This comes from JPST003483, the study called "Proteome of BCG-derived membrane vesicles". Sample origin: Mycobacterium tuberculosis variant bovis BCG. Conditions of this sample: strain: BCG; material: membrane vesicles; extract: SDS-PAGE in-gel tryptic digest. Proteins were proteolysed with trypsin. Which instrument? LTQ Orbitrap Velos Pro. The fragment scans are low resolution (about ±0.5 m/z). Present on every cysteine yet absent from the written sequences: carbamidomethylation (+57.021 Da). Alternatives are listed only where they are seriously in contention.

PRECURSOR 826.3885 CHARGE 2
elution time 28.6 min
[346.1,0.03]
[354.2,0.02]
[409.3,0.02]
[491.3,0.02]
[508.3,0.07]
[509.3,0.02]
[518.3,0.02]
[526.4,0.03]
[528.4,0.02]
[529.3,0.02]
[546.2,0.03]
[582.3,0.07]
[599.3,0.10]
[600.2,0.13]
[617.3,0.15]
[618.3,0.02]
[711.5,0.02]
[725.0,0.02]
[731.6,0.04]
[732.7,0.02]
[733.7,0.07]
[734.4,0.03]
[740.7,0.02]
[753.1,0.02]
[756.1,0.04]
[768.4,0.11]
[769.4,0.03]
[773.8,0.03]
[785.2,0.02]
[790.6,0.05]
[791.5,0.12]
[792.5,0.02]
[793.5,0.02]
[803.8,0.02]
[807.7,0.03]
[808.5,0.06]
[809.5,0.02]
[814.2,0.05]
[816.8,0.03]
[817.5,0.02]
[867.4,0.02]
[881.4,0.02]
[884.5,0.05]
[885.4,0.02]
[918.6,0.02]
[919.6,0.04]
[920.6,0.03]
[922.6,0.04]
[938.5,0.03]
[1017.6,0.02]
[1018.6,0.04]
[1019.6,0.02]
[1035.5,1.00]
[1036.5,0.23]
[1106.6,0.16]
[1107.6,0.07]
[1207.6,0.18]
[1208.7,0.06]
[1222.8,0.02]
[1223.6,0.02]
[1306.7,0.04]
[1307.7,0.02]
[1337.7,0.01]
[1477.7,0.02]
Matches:
#1 NACVTAPGLGCYNVR	99%
Modifications: only the fixed ones
Elemental formula: C68H110N22O22S2
Precursor mass error: +1.1 ppm
Share of listed intensity explained: 67%
Bond coverage: 9 of 14
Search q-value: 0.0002
Organism: Mycobacterium tuberculosis
Neutral mass: 1650.762 Da
Stretches of unproven order: N1-C3, C11-V14
Peak identities:
346.1,b3
546.2,b5
599.3,b6-18
600.2,b6-17
617.3,b6
618.3,b6 iso1
711.5,y5
768.4,y6
881.4,y7
884.5,b9
885.4,b9 iso1
938.5,y8
1017.6,y9-18
1018.6,y9-17
1019.6,y9-17 iso1
1035.5,y9
1036.5,y9 iso1
1106.6,y10
1107.6,y10 iso1
1207.6,y11
1208.7,y11 iso1
1306.7,y12
1307.7,y12 iso1
1477.7,b14